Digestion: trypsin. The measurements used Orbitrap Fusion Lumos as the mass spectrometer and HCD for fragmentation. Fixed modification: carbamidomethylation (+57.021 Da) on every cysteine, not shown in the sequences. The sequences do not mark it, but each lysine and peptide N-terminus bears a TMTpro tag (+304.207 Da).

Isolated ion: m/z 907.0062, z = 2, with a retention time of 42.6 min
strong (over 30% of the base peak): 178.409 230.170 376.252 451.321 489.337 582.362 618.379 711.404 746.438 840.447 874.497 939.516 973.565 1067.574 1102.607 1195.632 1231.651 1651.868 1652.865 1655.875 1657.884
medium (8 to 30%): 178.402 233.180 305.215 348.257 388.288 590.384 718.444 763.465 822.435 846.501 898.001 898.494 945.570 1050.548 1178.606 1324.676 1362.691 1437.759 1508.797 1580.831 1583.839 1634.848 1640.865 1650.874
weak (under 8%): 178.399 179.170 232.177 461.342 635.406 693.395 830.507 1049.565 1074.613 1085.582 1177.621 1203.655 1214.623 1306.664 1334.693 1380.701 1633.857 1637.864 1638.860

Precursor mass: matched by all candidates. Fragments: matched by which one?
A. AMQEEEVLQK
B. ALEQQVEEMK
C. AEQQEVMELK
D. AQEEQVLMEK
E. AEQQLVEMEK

B. The counts of b and y ions that match are 4 for A, 18 for B, 4 for C, 6 for D and 10 for E.

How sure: 0.99
Matched peaks:
451.321: y1
582.362: y2
711.404: y3
840.447: y4
939.516: y5
1067.574: y6
1195.632: y7
1324.676: y8
1437.759: y9
376.252: b1
489.337: b2
618.379: b3
746.438: b4
874.497: b5
973.565: b6
1102.607: b7
1231.651: b8
1362.691: b9
693.395: y3-H2O
822.435: y4-H2O
1049.565: y6-H2O
1050.548: y6-NH3
1177.621: y7-H2O
1178.606: y7-NH3
1306.664: y8-H2O
1085.582: b7-NH3
1214.623: b8-NH3
348.257: a1
461.342: a2
590.384: a3
718.444: a4
846.501: a5
945.570: a6
1074.613: a7
1203.655: a8
1334.693: a9
898.001: prec-H2O^2
898.494: prec-NH3^2
305.215: intact tag